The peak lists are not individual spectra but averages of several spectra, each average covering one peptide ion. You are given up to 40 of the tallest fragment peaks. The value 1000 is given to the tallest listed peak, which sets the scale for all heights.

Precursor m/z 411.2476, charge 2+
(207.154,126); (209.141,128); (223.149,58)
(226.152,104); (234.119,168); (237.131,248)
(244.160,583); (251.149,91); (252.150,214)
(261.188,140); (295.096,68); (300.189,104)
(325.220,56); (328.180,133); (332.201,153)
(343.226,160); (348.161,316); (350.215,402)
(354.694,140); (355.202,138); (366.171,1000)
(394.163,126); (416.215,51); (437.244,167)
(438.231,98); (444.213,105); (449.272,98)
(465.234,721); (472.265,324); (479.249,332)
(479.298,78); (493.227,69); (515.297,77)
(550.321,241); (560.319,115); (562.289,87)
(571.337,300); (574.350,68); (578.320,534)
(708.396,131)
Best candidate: LHVEVPK
Probability: 99%
Chemical formula: C38H64N10O10
Intensity explained: 74%
Backbone bonds with an ion: 5 of 6
Order taken from the database: P6-K7
Assignments: [(223.149, "a2"), (226.152, "y2-18"), (237.131, "internal HV"), (244.160, "y2"), (251.149, "b2"), (325.220, "y3-18"), (328.180, "internal VEV"), (332.201, "b3-18"), (343.226, "y3"), (348.161, "internal HVE-18"), (350.215, "b3"), (354.694, "y6^2"), (366.171, "internal HVE"), (465.234, "internal HVEV"), (472.265, "y4"), (479.249, "b4"), (550.321, "a5"), (560.319, "b5-18"), (571.337, "y5"), (578.320, "b5"), (708.396, "y6")]

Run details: The sample comes from Zea mays. Fragmentation = CID.